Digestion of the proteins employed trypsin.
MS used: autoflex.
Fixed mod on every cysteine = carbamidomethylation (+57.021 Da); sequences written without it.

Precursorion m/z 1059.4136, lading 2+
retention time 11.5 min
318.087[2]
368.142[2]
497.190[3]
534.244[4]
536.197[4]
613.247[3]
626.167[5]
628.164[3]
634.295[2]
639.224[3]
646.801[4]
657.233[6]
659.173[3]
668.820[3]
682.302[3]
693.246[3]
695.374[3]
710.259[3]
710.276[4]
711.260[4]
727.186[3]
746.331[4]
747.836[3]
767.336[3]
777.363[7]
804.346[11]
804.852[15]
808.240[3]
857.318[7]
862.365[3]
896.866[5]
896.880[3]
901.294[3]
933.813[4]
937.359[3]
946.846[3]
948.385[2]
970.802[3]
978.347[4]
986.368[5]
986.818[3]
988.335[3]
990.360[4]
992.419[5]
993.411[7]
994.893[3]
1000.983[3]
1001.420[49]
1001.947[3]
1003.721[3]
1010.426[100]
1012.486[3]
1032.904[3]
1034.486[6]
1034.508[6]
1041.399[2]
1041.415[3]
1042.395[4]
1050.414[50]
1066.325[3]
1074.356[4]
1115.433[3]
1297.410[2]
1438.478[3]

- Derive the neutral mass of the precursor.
  It comes to 2116.813 Da, via (m/z − 1.00728) × 2.

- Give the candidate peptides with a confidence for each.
  EVS[Phospho]DDEAEEKEDKEEEK - confident

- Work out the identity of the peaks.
  y4	534.24
b5	626.17
y10^2+	646.80
b6-H3PO4	657.23
y11^2+	682.30
y6	777.36
y13^2+	804.35
y13^2+ iso1	804.85
b7-H2O	808.24
b14^2+	857.32
b16-H3PO4^2+	937.36
b16^2+	986.37
y16^2+	994.89
p-H3PO4^2+	1010.43
y8	1034.51
p-H2O^2+	1050.41
b9-H2O	1066.33
b12-H2O	1438.48

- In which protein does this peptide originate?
  Heat shock protein HSP 90-alpha (HSP90AA1, P07900), residues 229 to 245.

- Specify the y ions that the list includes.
  y4, y6, y8, y10, y11, y13 and y16.

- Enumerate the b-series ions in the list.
  b5, b14 and b16.